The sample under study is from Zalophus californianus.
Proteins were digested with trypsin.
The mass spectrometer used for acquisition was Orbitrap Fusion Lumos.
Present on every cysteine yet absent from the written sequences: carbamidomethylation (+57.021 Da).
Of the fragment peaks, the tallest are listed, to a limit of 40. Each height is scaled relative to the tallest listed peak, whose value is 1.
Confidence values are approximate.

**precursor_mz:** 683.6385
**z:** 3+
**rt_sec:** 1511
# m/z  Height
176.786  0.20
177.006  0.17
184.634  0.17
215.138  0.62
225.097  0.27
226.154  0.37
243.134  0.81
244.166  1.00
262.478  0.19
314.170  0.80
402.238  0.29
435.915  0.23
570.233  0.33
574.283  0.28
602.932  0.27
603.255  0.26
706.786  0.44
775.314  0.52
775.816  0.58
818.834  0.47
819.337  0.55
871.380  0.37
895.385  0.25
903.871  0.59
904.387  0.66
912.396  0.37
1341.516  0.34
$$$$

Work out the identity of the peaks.
244.166: y(2) +PK; 402.238: y(4) +SA; 574.283: y(6) +GD; 871.380: y(8) +CH; 570.233: y(10)^2 +MH; 1341.516: y(12) +SD; 706.786: y(13)^2 +A; 775.314: y(14)^2 +H; 818.834: y(15)^2 +S; 903.871: y(17)^2 +AV; 243.134: b(2) +LE; 314.170: b(3) +A; 226.154: y(2)-18; 895.385: y(17)-17^2; 215.138: a(2); 225.097: int. SH; 775.816: y(14)^2 iso1; 819.337: y(15)^2 iso1

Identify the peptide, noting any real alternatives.
LEAVSHASDMHCHGDSAPK (almost certain, 99%)